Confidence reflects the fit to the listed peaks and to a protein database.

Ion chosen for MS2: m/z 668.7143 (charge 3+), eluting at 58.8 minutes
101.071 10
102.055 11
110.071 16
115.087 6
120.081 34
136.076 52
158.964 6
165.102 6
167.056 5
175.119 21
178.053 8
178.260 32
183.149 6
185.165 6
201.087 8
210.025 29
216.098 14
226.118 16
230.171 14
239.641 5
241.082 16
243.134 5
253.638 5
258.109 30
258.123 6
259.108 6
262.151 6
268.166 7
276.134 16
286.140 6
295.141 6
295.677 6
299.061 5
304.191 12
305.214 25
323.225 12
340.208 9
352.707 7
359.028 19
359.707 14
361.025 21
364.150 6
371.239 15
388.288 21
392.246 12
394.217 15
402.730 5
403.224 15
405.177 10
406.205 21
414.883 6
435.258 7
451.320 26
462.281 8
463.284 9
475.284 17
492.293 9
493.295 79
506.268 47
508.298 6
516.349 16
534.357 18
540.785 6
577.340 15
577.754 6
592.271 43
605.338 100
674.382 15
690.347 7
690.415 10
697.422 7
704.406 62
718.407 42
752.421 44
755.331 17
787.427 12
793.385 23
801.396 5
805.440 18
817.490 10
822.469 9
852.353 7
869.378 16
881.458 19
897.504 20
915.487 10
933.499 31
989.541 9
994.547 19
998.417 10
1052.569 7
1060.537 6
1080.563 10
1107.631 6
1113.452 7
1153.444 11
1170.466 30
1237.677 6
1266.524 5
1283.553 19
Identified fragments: 102.055 (imm. E); 110.071 (imm. H); 120.081 (imm. F); 136.076 (imm. Y); 175.119 (y1); 305.214 (tag ion); 340.208 (b3-H2O 2+); 371.239 (y3); 508.298 (y4); 516.349 (b2-H2O); 534.357 (b2); 697.422 (b3); 752.421 (y6); 881.458 (y7); 897.504 (b5); 994.547 (y8); 1107.631 (y9)
Call: K(tmtpro)TYAEILEPFHPVR
Certainty: confident
Chemical formula: C88[13C]7H147N21[15N]2O24 | Theoretical neutral mass: 2003.1165 Da | Precursor mass error: +2.3 ppm | Share of listed intensity explained: 21% | Backbone bonds with an ion: 9 of 13 | Precursor neutral mass: 2003.121 Da | Stretches of unproven order: K1-T2, A4-E5, P9-F10, P12-V13

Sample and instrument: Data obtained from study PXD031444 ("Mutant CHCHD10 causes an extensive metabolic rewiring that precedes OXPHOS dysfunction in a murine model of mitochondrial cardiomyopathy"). The sample was prepared from Mus musculus. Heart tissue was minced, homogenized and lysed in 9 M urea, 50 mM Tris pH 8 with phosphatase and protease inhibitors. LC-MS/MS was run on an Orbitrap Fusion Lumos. Sample details: material: heart. The peptides come from proteins digested with trypsin. Mass spectrometer: Orbitrap Fusion Lumos. Fragmentation method: HCD.